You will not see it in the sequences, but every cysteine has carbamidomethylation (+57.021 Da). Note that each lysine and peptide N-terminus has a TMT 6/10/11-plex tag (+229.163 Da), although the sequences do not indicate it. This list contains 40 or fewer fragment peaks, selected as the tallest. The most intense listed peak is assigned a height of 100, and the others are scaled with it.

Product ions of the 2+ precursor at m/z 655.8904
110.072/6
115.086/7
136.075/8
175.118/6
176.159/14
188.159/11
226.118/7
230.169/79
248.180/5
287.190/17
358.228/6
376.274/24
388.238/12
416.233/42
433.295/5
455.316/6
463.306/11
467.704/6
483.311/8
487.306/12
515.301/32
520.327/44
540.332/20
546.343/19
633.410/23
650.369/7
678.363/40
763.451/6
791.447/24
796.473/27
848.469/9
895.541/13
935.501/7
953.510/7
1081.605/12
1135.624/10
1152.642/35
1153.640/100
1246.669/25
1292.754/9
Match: GEVYIGSK
Certainty: confident
Chemical formula: C54[13C]8H101N11[15N]2O17; Calculated mass: 1309.7647 Da; Bond coverage: 7 of 7; Source protein: Uncharacterized protein (NEMVEDRAFT_v1g85128, A7RKJ9); Residues: 295-302
Peak labels: y(1) (376.27), y(2) (463.31), y(3) (520.33), y(4) (633.41), y(5) (796.47), y(6) (895.54), b(1) (287.19), b(2) (416.23), b(3) (515.30), b(4) (678.36), b(5) (791.45), b(6) (848.47), b(7) (935.50), a(2) (388.24), a(3) (487.31), a(4) (650.37), a(5) (763.45), immonium Y (136.08), whole tag (230.17)

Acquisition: Sampled organism(s): Nematostella vectensis. Conditions of this sample: material: decellularized mesoglea (extracellular matrix). Proteins were proteolysed with trypsin. The instrument used was Q Exactive.